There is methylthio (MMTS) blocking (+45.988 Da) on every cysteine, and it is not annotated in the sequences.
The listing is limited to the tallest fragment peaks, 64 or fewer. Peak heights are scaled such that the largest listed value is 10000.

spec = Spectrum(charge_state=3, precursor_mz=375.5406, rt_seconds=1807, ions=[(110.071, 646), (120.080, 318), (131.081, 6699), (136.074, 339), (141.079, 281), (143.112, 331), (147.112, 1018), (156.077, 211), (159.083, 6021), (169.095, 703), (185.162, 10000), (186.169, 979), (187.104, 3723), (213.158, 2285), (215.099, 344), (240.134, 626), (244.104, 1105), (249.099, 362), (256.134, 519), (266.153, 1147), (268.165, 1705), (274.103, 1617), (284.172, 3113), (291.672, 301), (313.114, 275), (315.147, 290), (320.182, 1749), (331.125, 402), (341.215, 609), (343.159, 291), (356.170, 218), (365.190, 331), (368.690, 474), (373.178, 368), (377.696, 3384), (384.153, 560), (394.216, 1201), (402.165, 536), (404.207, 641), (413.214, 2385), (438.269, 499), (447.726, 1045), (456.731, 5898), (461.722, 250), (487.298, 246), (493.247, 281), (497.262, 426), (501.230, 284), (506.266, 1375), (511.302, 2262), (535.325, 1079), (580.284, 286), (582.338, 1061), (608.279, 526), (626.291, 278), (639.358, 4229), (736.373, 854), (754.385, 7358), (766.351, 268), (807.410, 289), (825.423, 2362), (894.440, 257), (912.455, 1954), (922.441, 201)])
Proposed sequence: IVSADGAVQHK (prob. 99%)
Bond coverage: 9 of 10
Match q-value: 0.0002
Source protein: Apyrase-3 (apy-3, G4WZX9)
Position in protein: 188-198
Protein's organism: Heligmosomoides polygyrus
Observed mass: 1123.600 Da
Residues whose order the peaks leave open: V8-Q9
Matched peaks: 110.071 immonium H, 147.112 y1, 185.162 a2, 213.158 b2, 274.103 int. SAD, 284.172 y2, 291.672 y5^2, 320.182 y6^2, 331.125 int. SADG, 343.159 int. DGAV, 368.690 y7-H2O^2, 377.696 y7^2, 404.207 y8-H2O^2, 413.214 y8^2, 447.726 y9-H2O^2, 456.731 y9^2, 497.262 y10-H2O^2, 506.266 y10^2, 511.302 y4, 582.338 y5, 639.358 y6, 736.373 y7-H2O, 754.385 y7, 807.410 y8-H2O, 825.423 y8, 894.440 y9-H2O, 912.455 y9

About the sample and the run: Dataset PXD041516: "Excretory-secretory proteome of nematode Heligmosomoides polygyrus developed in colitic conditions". The sample was sourced from Heligmosomoides polygyrus bakeri. L4 larvae collected 6 days post infection, cultured in vitro by sex; excretory-secretory proteins trypsin digested; LC-MS/MS on LTQ Orbitrap Elite (HCD); Mascot search against NCBInr Nematoda. Experimental condition: material: excretory-secretory products; time: L4 stage (6 days post infection). Protein cleavage by trypsin. MS/MS acquired on LTQ Orbitrap Elite.